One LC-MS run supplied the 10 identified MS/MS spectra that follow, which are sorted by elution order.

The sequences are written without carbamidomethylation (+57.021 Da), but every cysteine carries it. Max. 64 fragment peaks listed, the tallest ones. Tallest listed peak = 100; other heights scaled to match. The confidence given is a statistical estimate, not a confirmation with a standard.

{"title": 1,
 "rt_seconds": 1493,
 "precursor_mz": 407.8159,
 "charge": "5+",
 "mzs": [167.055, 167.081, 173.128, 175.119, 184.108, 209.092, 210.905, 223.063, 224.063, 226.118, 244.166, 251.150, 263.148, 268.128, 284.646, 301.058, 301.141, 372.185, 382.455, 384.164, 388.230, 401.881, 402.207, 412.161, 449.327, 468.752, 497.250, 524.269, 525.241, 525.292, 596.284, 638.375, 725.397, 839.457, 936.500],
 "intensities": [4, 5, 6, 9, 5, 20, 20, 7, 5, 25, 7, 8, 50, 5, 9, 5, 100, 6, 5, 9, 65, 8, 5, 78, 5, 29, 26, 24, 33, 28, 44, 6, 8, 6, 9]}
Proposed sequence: EYHLAINKEPNSLHGGVR selected as M+1
Est. probability: 0.90
Matched intensity: 59% | Organism: Homo sapiens | Order not shown by the fragments: E1-E9, G15-V17
Peak labels: 175.119 = y(1) | 251.150 = int(HL) | 263.148 = y(5)++ | 372.185 = int(NKE) | 388.230 = y(4) | 412.161 = b(3)-H2O | 468.752 = y(9)++ | 524.269 = y(10)-H2O++ | 525.241 = b(4)-H2O | 525.292 = y(5) | 596.284 = b(5)-H2O | 638.375 = y(6) | 725.397 = y(7) | 839.457 = y(8) | 936.500 = y(9)

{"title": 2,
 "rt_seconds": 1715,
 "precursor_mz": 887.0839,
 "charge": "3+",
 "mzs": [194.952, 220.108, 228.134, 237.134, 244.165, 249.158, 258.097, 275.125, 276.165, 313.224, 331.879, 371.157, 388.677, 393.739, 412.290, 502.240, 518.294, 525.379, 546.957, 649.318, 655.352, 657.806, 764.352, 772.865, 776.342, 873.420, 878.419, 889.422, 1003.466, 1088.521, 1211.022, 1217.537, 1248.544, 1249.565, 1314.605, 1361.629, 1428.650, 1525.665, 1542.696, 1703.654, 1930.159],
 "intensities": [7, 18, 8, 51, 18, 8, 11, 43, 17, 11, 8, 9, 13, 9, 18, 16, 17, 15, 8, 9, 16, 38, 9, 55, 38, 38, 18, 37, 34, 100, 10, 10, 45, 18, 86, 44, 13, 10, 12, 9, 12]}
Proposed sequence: HHNQSTAINLNNPESQSMHLETR selected as M+1
Est. probability: 0.90
Matched intensity: 57% | Organism: Homo sapiens | Order not shown by the fragments: N3-A7, S15-Q16, S17-M18, L20-E21, T22-R23
Peak labels: 228.134 = int(IN) | 275.125 = b(2) | 276.165 = y(2) | 371.157 = b(3)-H2O | 388.677 = b(7)++ | 502.240 = b(9)++ | 518.294 = y(4) | 655.352 = y(5) | 657.806 = y(11)++ | 776.342 = b(7) | 873.420 = y(7) | 889.422 = b(8) | 1003.466 = b(9) | 1088.521 = y(9) | 1217.537 = y(10) | 1314.605 = y(11) | 1428.650 = y(12) | 1525.665 = y(13)-NH3 | 1542.696 = y(13)

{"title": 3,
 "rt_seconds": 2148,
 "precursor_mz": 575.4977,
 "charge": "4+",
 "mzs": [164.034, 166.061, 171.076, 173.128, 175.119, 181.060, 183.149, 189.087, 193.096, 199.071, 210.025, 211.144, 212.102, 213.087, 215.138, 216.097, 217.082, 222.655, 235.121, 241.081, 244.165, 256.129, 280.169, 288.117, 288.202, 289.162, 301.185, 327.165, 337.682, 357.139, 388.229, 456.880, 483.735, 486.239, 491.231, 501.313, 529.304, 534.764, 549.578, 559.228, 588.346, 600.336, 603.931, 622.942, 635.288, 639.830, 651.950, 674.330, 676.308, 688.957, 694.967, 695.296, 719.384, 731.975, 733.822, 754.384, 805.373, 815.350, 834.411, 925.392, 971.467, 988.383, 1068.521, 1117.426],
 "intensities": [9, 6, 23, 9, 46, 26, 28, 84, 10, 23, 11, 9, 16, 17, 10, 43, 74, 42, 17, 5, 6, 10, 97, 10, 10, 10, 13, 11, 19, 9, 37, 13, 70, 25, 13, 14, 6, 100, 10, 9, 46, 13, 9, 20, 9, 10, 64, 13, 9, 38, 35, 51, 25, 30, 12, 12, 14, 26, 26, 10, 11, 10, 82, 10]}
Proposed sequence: SQESGYYDRMDYEDDRLR selected as M+1
Est. probability: 0.90
Matched intensity: 39% | Organism: Homo sapiens | Order not shown by the fragments: S1-Q2, Y7-D8, R9-D11, Y12-E13
Peak labels: 175.119 = y(1) | 199.071 = b(2)-NH3 | 216.097 = b(2) | 222.655 = y(3)++ | 280.169 = y(4)++ | 288.202 = y(2) | 337.682 = y(5)++ | 456.880 = y(10)+++ | 483.735 = y(7)++ | 549.578 = y(12)+++ | 603.931 = y(13)+++ | 622.942 = y(14)+++ | 651.950 = y(15)+++ | 676.308 = y(10)-NH3++ | 694.967 = y(16)+++ | 695.296 = y(16)+++ isotope | 733.822 = y(11)-NH3++ | 815.350 = y(12)-NH3++ | 925.392 = y(14)-NH3++

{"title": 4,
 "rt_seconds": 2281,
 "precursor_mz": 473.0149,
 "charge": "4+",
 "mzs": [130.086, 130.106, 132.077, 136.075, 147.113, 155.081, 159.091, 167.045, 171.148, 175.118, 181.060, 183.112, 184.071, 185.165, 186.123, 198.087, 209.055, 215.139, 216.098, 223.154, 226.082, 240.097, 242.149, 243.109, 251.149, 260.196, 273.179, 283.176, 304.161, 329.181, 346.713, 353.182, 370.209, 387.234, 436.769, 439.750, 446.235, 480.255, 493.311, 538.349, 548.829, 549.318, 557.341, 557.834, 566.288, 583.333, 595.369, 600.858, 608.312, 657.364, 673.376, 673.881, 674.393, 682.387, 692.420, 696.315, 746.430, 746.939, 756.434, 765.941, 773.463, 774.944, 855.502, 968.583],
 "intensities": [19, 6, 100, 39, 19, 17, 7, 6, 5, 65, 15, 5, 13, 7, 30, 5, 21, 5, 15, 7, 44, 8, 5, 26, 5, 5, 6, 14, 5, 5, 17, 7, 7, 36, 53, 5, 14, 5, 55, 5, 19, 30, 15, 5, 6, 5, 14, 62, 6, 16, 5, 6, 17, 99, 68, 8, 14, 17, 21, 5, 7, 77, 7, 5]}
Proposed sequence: NQPGKYSQLVVETIRR selected as M+1
Est. probability: 0.90
Matched intensity: 65% | Organism: Homo sapiens | Order not shown by the fragments: N1-Q2, T13-R15
Peak labels: 136.075 = Y immonium | 155.081 = int(PG) | 175.118 = y(1) | 186.123 = int(GK) | 198.087 = int(SQ-H2O) | 215.139 = int(TI) | 216.098 = int(SQ) | 226.082 = b(2)-NH3 | 242.149 = int(QL) | 243.109 = b(2) | 273.179 = y(4)++ | 283.176 = int(PGK) | 329.181 = int(SQL) | 387.234 = y(6)++ | 436.769 = y(7)++ | 493.311 = y(8)++ | 548.829 = y(9)-NH3++ | 549.318 = y(14)+++ | 557.341 = y(9)++ | 600.858 = y(10)++ | 657.364 = y(5)-NH3 | 673.376 = y(11)-H2O++ | 673.881 = y(11)-NH3++ | 674.393 = y(5) | 682.387 = y(11)++ | 746.430 = y(12)++ | 756.434 = y(6)-NH3 | 765.941 = y(13)-H2O++ | 773.463 = y(6) | 774.944 = y(13)++ | 855.502 = y(7)-NH3 | 968.583 = y(8)-NH3

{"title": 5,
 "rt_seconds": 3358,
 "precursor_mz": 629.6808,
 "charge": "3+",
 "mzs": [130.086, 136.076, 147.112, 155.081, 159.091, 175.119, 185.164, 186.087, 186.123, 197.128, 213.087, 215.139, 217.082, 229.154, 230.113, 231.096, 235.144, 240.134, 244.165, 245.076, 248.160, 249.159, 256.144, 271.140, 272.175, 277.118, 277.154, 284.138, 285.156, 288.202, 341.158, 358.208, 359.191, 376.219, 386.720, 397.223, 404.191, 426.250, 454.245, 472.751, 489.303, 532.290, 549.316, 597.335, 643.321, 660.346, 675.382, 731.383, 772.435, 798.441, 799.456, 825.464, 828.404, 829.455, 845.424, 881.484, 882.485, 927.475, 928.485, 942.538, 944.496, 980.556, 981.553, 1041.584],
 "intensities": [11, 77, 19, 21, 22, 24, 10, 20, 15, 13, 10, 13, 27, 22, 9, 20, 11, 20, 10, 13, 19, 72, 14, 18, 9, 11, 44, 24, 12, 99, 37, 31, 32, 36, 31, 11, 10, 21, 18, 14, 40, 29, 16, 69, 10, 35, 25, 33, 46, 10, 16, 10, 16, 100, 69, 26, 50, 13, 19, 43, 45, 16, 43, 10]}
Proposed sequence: KQFGAQANVIGPWIQTK selected as M+1
Est. probability: 0.90
Matched intensity: 55% | Organism: Homo sapiens | Order not shown by the fragments: K1-A5
Peak labels: 130.086 = y(1)-NH3 | 147.112 = y(1) | 155.081 = int(GP) | 159.091 = W immonium | 186.087 = int(AN) | 230.113 = int(QT) | 240.134 = b(2)-NH3 | 248.160 = y(2) | 256.144 = int(PW-CO) | 271.140 = int(AQA) | 284.138 = int(PW) | 285.156 = int(ANV) | 341.158 = int(GPW) | 358.208 = y(3)-H2O | 359.191 = y(3)-NH3 | 376.219 = y(3) | 386.720 = y(6)++ | 397.223 = int(PWI) | 404.191 = int(QFGA) | 454.245 = int(IGPW) | 472.751 = b(9)++ | 489.303 = y(4) | 532.290 = b(5) | 643.321 = b(6)-NH3 | 660.346 = b(6) | 675.382 = y(5) | 731.383 = b(7) | 772.435 = y(6) | 828.404 = b(8)-NH3 | 829.455 = y(7) | 845.424 = b(8) | 927.475 = b(9)-NH3 | 928.485 = b(9)-NH3 isotope | 942.538 = y(8) | 944.496 = b(9)

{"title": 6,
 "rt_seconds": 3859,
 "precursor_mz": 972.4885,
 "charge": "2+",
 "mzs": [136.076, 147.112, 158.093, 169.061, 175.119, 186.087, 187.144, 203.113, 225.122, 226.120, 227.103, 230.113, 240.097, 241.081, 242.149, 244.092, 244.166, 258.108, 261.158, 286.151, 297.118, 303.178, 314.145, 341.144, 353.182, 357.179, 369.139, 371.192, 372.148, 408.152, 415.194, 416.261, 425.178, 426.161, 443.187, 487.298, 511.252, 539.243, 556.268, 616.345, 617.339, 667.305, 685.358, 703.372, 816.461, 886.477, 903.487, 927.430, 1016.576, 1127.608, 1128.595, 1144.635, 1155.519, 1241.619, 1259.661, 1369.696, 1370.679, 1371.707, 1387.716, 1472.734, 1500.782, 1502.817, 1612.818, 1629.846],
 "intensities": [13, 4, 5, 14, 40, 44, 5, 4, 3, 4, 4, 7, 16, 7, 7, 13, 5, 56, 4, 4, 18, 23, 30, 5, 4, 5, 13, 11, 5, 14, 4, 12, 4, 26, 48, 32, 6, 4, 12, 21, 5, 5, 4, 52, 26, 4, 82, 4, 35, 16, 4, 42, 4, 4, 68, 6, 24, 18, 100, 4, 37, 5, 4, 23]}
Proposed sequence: GQQEIQDQLSLSEALQR selected as M+1
Est. probability: 0.90
Matched intensity: 88% | Organism: Homo sapiens | Order not shown by the fragments: G1-Q2
Peak labels: 158.093 = a(2) | 169.061 = b(2)-NH3 | 175.119 = y(1) | 186.087 = b(2) | 230.113 = int(QE-CO) | 240.097 = int(QE-H2O) | 242.149 = int(IQ) | 244.092 = int(QD) | 258.108 = int(QE) | 286.151 = a(3) | 297.118 = b(3)-NH3 | 303.178 = y(2) | 314.145 = b(3) | 353.182 = int(QEI-H2O) | 357.179 = int(IQD) | 371.192 = int(QEI) | 372.148 = int(QDQ) | 415.194 = a(4) | 416.261 = y(3) | 425.178 = b(4)-H2O | 426.161 = b(4)-NH3 | 443.187 = b(4) | 487.298 = y(4) | 539.243 = b(5)-NH3 | 556.268 = b(5) | 616.345 = y(5) | 667.305 = b(6)-NH3 | 685.358 = y(6)-H2O | 703.372 = y(6) | 816.461 = y(7) | 903.487 = y(8) | 927.430 = b(8) | 1016.576 = y(9) | 1127.608 = y(10)-NH3 | 1144.635 = y(10) | 1259.661 = y(11) | 1369.696 = y(12)-H2O | 1370.679 = y(12)-NH3 | 1387.716 = y(12) | 1500.782 = y(13) | 1612.818 = y(14)-NH3 | 1629.846 = y(14)

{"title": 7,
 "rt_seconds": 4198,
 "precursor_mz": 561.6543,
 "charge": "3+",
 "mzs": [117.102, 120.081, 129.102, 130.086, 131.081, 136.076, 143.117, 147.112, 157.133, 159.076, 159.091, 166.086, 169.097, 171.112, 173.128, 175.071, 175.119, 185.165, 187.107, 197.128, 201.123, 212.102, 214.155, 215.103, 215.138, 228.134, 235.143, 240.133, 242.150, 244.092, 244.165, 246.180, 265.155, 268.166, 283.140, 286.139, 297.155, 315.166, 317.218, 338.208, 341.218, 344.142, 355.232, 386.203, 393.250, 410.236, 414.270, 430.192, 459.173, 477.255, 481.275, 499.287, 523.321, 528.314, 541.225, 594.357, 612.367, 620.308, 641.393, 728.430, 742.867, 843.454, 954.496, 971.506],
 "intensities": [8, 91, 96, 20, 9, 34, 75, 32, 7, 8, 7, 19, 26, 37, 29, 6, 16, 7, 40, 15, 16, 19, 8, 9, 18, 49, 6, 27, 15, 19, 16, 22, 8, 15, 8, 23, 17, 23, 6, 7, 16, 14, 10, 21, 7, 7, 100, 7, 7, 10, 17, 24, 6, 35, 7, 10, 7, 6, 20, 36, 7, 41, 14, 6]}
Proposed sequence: ASVQLLVQDSLNPAVK selected as M+1
Est. probability: 0.90
Matched intensity: 49% | Organism: Homo sapiens | Order not shown by the fragments: A1-S2, V3-Q4
Peak labels: 129.102 = y(1)-H2O | 130.086 = y(1)-NH3 | 131.081 = a(2) | 147.112 = y(1) | 159.076 = b(2) | 240.133 = b(3)-H2O | 246.180 = y(2) | 268.166 = int(PAV) | 283.140 = int(NPA) | 297.155 = int(SVQ-H2O) | 315.166 = int(SVQ) | 317.218 = y(3) | 341.218 = int(VQL) | 355.232 = int(QLL) | 386.203 = b(4) | 414.270 = y(4) | 430.192 = int(VQDS) | 477.255 = y(9)-H2O++ | 481.275 = b(5)-H2O | 499.287 = b(5) | 528.314 = y(5) | 594.357 = b(6)-H2O | 612.367 = b(6) | 641.393 = y(6) | 728.430 = y(7) | 843.454 = y(8) | 954.496 = y(9)-NH3 | 971.506 = y(9)

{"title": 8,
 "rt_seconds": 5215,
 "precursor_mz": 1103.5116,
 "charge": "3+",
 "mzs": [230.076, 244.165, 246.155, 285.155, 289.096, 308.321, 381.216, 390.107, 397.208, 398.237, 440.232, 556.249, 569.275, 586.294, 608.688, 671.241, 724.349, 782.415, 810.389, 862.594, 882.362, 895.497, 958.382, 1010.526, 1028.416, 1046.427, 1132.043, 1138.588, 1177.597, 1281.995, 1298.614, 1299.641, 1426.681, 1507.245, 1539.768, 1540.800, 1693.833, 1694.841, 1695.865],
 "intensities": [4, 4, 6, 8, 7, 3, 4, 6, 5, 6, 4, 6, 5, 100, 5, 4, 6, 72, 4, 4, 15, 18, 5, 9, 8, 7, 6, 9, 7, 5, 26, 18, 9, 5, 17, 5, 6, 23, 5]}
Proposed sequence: CDNLGQWTAPAPVCQALQCQDLPVPNEAR
Est. probability: 0.90
Precursor error: -1.3 ppm | Matched intensity: 70% | Organism: Homo sapiens | Order not shown by the fragments: C1-N3, L4-A9, P10-A16, P23-V24, P25-E27, A28-R29
Peak labels: 230.076 = int(DN) | 246.155 = y(2) | 285.155 = int(NLG) | 289.096 = int(CQ) | 390.107 = b(3) | 569.275 = y(5)-NH3 | 586.294 = y(5) | 671.241 = b(6)-NH3 | 782.415 = y(7) | 895.497 = y(8) | 958.382 = b(8)-NH3 | 1010.526 = y(9) | 1028.416 = b(9)-H2O | 1046.427 = b(9) | 1132.043 = y(20)++ | 1138.588 = y(10) | 1298.614 = y(11) | 1426.681 = y(12) | 1539.768 = y(13)

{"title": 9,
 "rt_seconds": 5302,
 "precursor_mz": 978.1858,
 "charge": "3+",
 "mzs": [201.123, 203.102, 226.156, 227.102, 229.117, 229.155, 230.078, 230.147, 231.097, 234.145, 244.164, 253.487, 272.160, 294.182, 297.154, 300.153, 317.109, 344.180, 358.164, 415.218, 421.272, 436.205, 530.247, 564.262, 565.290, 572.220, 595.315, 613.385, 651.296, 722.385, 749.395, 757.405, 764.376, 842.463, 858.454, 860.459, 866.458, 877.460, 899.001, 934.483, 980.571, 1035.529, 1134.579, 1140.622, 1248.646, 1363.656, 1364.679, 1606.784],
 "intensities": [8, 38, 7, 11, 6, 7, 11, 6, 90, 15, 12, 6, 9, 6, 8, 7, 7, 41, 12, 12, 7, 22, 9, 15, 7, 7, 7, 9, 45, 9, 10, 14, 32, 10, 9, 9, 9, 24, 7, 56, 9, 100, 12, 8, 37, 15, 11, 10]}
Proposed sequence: TELADKVTKLQVELDNVTGLLSQSDSK selected as M+1
Est. probability: 0.90
Matched intensity: 75% | Organism: Homo sapiens | Order not shown by the fragments: T1-E2, K6-V7, K9-L14, N16-V17, S24-D25, S26-K27
Peak labels: 201.123 = int(VT) | 203.102 = a(2) | 229.117 = int(VE) | 230.078 = int(DN) | 230.147 = int(TK) | 231.097 = b(2) | 234.145 = y(2) | 272.160 = int(TGL) | 300.153 = int(LAD) | 344.180 = b(3) | 415.218 = b(4) | 436.205 = y(4) | 530.247 = b(5) | 564.262 = y(5) | 651.296 = y(6) | 757.405 = b(7) | 764.376 = y(7) | 842.463 = b(15)++ | 858.454 = b(8) | 877.460 = y(8) | 934.483 = y(9) | 1035.529 = y(10) | 1248.646 = y(12) | 1363.656 = y(13)

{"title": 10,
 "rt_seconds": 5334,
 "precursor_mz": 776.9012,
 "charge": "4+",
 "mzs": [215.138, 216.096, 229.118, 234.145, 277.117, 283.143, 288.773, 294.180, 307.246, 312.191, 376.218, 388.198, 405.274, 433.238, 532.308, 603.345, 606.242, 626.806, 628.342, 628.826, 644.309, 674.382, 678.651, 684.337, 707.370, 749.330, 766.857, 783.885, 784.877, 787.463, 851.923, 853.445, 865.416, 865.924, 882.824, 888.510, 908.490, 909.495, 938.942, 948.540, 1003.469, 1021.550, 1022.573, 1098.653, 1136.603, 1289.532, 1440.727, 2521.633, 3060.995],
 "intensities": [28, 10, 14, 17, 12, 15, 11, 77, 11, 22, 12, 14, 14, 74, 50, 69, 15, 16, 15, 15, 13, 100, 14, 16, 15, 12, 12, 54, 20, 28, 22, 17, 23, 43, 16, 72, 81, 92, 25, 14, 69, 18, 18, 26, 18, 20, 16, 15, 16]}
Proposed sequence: AEASQLGHKVSQMAQYFEPLTLAAVGAASK selected as M+1
Est. probability: 0.90
Matched intensity: 60% | Organism: Homo sapiens | Order not shown by the fragments: A1-V10, S11-M13, A14-Q15, P19-L20, S29-K30
Peak labels: 215.138 = int(LT) | 216.096 = int(SQ) | 234.145 = y(2) | 277.117 = int(FE) | 294.180 = int(PLT-H2O) | 312.191 = int(PLT) | 376.218 = y(4) | 433.238 = y(5) | 532.308 = y(6) | 603.345 = y(7) | 674.382 = y(8) | 684.337 = b(13)++ | 783.885 = b(15)++ | 787.463 = y(9) | 865.416 = b(16)++ | 865.924 = b(16)++ isotope | 888.510 = y(10) | 938.942 = b(17)++ | 1003.469 = b(18)++ | 1021.550 = b(10) | 1098.653 = y(12)

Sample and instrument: The analysed material came from Homo sapiens. The digestion used trypsin. The fragmentation method was HCD.